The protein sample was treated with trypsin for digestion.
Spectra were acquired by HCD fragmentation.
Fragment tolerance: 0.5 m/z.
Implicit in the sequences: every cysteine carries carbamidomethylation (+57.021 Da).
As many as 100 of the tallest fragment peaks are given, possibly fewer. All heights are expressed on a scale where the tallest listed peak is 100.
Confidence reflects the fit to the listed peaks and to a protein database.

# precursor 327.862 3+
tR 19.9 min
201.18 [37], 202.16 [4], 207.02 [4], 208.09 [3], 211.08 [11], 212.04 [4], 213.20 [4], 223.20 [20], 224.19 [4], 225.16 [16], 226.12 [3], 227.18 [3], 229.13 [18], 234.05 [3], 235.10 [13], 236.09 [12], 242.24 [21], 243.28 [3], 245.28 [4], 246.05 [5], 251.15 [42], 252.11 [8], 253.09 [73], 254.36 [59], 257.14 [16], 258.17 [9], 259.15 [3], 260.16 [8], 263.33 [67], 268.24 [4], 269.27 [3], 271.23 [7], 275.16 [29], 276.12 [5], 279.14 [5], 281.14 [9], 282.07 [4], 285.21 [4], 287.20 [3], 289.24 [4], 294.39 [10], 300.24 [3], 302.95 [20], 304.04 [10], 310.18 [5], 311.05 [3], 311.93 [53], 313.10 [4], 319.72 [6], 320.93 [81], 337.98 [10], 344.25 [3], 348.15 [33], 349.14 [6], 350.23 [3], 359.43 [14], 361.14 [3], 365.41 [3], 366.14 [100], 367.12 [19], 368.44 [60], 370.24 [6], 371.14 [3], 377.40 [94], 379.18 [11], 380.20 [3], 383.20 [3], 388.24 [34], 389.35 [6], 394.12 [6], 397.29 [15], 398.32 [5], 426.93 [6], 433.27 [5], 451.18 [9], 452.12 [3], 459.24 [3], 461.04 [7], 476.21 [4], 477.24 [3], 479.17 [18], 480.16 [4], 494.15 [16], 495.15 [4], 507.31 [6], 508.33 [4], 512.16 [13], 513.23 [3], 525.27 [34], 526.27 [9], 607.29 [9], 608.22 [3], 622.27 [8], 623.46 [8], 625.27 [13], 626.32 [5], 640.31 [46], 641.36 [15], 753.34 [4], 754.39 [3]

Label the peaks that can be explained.
275.16 → y2
388.24 → y3
525.27 → y4
263.33 → y4++
640.31 → y5
320.93 → y5++
753.34 → y6
377.40 → y6++
257.14 → y2-H2O
211.08 → b2-H2O
201.18 → a2
229.13 → b2 or b4++
389.35 → y3 isotope
526.27 → y4 isotope
641.36 → y5 isotope

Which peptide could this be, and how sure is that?
EVLDHLKK (0.99)

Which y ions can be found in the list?
y2, y3, y4, y5 and y6.

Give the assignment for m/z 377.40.
m/z 377.40 is y6++: the last 6 residues (LDHLKK), charge 2+.